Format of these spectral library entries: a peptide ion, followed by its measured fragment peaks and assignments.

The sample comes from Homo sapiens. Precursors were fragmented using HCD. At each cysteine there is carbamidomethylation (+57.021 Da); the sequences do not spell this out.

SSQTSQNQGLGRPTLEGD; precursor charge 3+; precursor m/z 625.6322
116.034	95	y1-H2O
129.066	107	?
134.044	999	y1
147.076	125	a2
173.055	201	y2-H2O
175.071	151	b2
191.066	967	y2
213.086	73	?
216.097	153	internal SQ
226.081	99	?
230.113	86	internal QT
243.107	108	internal QN
285.118	129	b3-H2O
299.135	82	?
302.097	190	y3-H2O
303.128	89	b3
320.107	82	y3
384.234	91	internal GLGR
386.165	126	b4-H2O
404.176	285	b4
441.231	145	internal PTLE
473.199	115	b5-H2O
491.207	76	b5
601.255	106	b6-H2O
631.291	175	y6
654.356	294	?
711.376	88	?
824.462	265	?
826.401	126	y8-H2O
844.414	917	y8
881.487	73	?
901.364	81	b9-NH3
918.391	103	b9
942.477	75	?
952.522	80	?
957.498	238	y9
996.510	81	y10-H2O
1014.517	857	y10
1066.559	94	?
1244.590	99	b12
Posterior probability: 99%

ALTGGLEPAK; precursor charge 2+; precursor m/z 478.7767
110.072	28	?
129.103	186	y1-H2O
130.087	55	y1-NH3
136.076	75	?
147.113	147	y1
157.134	808	a2
159.077	79	internal TG
185.129	339	b2
185.165	166	?
213.160	30	?
216.099	51	internal TGG
218.151	69	y2
249.099	56	?
267.110	192	?
297.193	60	y3-H2O
315.204	839	y3
348.168	70	?
366.179	306	?
377.710	94	y8-H2O++
380.144	28	?
386.714	57	y8++
426.239	96	y4-H2O
427.225	98	y4-NH3
434.252	109	y9-H2O++
444.247	110	y4
454.975	216	?
458.233	28	?
464.965	29	?
465.954	86	?
469.770	159	precursor-H2O++
495.833	48	?
528.252	64	?
557.329	60	y5
614.355	223	y6
624.335	94	b7-H2O
671.375	568	y7
682.342	83	?
744.327	241	?
772.423	999	y8
782.404	132	?
Posterior probability: 99%

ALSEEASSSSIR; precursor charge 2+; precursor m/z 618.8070
101.072	222	?
102.055	112	immonium E
127.087	97	?
155.082	113	?
157.134	931	a2
173.129	96	internal LS-CO
175.119	192	y1
185.129	532	b2
189.088	213	internal SE-CO
199.072	94	internal SE-H2O
201.123	49	internal LS
217.082	422	internal SE
254.149	86	b3-H2O
266.151	59	?
272.161	54	b3
294.143	50	?
312.156	151	?
329.183	128	?
337.230	97	?
346.124	183	internal SEE
445.243	102	y4-NH3
462.263	120	y4
537.349	169	?
549.300	327	y5
609.314	54	?
636.330	761	y6
666.392	215	?
707.368	999	y7
768.420	200	?
777.424	54	?
779.426	197	?
795.435	370	?
836.409	708	y8
890.461	96	?
906.464	141	?
923.489	133	?
965.457	349	y9
1034.472	103	y10-H2O
1052.489	930	y10
1054.479	58	?
Posterior probability: 99%